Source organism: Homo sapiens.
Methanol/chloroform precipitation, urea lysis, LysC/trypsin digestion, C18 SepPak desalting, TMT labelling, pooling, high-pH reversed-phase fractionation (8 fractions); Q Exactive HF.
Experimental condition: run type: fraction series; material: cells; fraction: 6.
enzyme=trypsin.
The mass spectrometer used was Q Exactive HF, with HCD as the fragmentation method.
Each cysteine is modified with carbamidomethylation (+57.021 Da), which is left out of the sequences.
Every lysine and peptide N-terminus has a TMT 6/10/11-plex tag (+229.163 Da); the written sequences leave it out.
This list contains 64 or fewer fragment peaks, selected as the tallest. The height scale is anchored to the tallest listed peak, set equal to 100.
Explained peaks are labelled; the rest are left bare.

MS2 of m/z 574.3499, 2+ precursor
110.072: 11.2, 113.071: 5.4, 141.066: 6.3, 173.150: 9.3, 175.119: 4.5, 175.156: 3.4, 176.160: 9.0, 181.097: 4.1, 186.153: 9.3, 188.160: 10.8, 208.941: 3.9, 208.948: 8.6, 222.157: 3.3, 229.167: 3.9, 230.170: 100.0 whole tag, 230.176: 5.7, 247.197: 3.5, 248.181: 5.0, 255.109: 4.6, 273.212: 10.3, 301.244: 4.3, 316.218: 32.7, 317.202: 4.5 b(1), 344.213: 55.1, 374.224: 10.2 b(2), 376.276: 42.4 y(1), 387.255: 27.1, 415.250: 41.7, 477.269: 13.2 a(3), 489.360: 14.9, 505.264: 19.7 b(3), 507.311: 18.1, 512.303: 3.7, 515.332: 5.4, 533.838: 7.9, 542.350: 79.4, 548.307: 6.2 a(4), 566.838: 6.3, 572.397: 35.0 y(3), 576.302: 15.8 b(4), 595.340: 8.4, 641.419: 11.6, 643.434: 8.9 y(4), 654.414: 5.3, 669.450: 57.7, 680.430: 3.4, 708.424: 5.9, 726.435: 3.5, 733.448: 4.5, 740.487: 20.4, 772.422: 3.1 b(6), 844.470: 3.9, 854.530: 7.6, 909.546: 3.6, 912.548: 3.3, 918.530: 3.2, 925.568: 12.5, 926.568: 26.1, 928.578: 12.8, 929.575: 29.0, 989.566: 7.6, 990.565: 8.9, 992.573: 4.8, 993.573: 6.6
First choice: SGMAPVK
Confidence: 0.95
PTMs: only the fixed ones | Bonds covered: 5 of 6 | Protein match: DnaJ homolog subfamily C member 10 (DNAJC10, Q8IXB1) | Position in protein: 209-215 | Observed mass: 1146.685 Da